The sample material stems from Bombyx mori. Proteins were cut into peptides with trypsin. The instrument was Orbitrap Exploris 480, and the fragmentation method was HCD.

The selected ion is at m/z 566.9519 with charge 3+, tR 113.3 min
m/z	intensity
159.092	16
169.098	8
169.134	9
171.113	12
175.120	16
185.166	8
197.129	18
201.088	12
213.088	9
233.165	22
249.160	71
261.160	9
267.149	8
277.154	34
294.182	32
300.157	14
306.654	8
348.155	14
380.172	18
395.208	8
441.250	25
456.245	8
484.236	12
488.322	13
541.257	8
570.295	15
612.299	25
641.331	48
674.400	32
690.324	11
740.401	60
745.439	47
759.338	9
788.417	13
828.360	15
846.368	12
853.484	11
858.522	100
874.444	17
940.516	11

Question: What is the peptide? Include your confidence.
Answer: APDSLQM[+15.9949]SLVAEFFK
Reliability: secure

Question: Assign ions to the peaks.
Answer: 169.098 b2; 277.154 y2-NH3; 294.182 y2; 300.157 int. VAE; 348.155 int. AEF; 441.250 y3; 456.245 a5; 484.236 b5; 570.295 y4; 612.299 b6; 641.331 y5; 740.401 y6; 759.338 b7; 828.360 b8-H2O; 846.368 b8; 853.484 y7; 940.516 y8